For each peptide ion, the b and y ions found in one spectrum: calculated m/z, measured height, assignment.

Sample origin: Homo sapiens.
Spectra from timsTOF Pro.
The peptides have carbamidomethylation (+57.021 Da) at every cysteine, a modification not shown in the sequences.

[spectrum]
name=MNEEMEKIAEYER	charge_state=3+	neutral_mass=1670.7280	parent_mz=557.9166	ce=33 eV
MZ | Abundance | Ion
:--- | :--- | :---
375.133 | 53 | b3
467.225 | 100 | y3
504.176 | 74 | b4
519.267 | 62 | y8++
596.267 | 89 | y4
649.308 | 67 | y10++
667.305 | 98 | y5
713.830 | 47 | y11++
764.259 | 45 | b6
780.389 | 70 | y6
908.484 | 32 | y7
1037.526 | 31 | y8
1297.609 | 56 | y10

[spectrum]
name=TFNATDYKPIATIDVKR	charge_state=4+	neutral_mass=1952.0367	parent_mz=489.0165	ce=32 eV
MZ | Abundance | Ion
:--- | :--- | :---
303.214 | 66 | y2
402.282 | 72 | y3
506.811 | 65 | y9++
517.309 | 81 | y4
630.393 | 100 | y5
652.390 | 95 | y11++
731.441 | 37 | y6
776.388 | 48 | b14++
802.478 | 81 | y7
915.562 | 9 | y8
1012.615 | 57 | y9
1418.800 | 10 | y12

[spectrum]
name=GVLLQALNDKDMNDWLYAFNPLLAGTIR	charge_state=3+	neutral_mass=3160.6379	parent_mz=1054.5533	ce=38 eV
MZ | Abundance | Ion
:--- | :--- | :---
288.203 | 26 | y2
420.769 | 33 | y8++
446.272 | 24 | y4
517.309 | 60 | y5
551.324 | 33 | y10++
582.361 | 15 | b6
630.393 | 30 | y6
668.375 | 23 | y12++
724.917 | 21 | y13++
743.477 | 15 | y7
764.377 | 31 | b14++
840.530 | 100 | y8
857.417 | 21 | b15++
913.959 | 27 | b16++
954.573 | 24 | y9
995.491 | 43 | b17++
1031.009 | 18 | b18++
1101.641 | 41 | y10
1104.543 | 28 | b19++
1161.565 | 22 | b20++
1167.637 | 14 | b11
1172.679 | 15 | y11
1177.086 | 18 | y20++
1290.649 | 21 | y22++
1323.175 | 20 | b23++
1335.742 | 18 | y12
1448.826 | 6 | y13

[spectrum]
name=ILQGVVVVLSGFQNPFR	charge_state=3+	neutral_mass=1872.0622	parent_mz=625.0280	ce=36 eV
MZ | Abundance | Ion
:--- | :--- | :---
412.255 | 89 | b4
419.240 | 48 | y3
511.324 | 100 | b5
533.277 | 90 | y9++
533.283 | 43 | y4
610.392 | 52 | b6
661.342 | 53 | y5
709.461 | 55 | b7
808.410 | 88 | y6
808.529 | 40 | b8
865.432 | 46 | y7
952.464 | 41 | y8
1065.548 | 50 | y9
1164.616 | 37 | y10
1263.684 | 24 | y11

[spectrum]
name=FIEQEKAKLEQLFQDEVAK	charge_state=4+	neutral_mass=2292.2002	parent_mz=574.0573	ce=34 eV
MZ | Abundance | Ion
:--- | :--- | :---
261.160 | 38 | b2
317.218 | 45 | y3
446.261 | 29 | y4
518.261 | 61 | b4
561.288 | 62 | y5
689.346 | 56 | y6
775.398 | 30 | b6
836.415 | 52 | y7
949.499 | 68 | y8
1017.031 | 100 | y17++
1087.615 | 22 | b9
1206.600 | 53 | y10

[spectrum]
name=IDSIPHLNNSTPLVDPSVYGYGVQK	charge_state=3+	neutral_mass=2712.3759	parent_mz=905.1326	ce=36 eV
MZ | Abundance | Ion
:--- | :--- | :---
275.171 | 34 | y2
429.234 | 34 | b4
431.261 | 27 | y4
526.287 | 45 | b5
546.278 | 48 | b10++
549.285 | 73 | y10++
594.325 | 38 | y5
645.328 | 35 | b12++
651.346 | 20 | y6
656.333 | 40 | y12++
701.870 | 46 | b13++
751.404 | 36 | b14++
761.401 | 100 | y14++
776.430 | 35 | b7
808.918 | 38 | b15++
814.409 | 34 | y7
900.960 | 22 | b17++
913.478 | 20 | y8
1000.510 | 10 | y9
1004.516 | 29 | b9
1032.026 | 41 | b19++
1097.563 | 33 | y10
1192.596 | 22 | b11
1212.589 | 28 | y11
1521.795 | 10 | y14

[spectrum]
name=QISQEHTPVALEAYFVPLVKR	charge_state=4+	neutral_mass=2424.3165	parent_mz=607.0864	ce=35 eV
MZ | Abundance | Ion
:--- | :--- | :---
242.150 | 92 | b2
402.282 | 43 | y3
461.225 | 100 | b8++
515.366 | 72 | y4
612.419 | 54 | y5
711.488 | 67 | y6
1020.511 | 7 | b9
1021.619 | 58 | y8

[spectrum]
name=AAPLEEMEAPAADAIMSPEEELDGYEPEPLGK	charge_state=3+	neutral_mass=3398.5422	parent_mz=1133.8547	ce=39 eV
MZ | Abundance | Ion
:--- | :--- | :---
414.271 | 75 | y4
482.261 | 37 | b5
611.304 | 55 | b6
640.366 | 91 | y6
742.344 | 16 | b7
769.409 | 73 | y7
871.387 | 39 | b8
894.912 | 85 | y16++
942.424 | 40 | b9
960.433 | 51 | y17++
1016.975 | 81 | y18++
1229.570 | 100 | y23++
1367.615 | 50 | b14
1611.739 | 17 | b16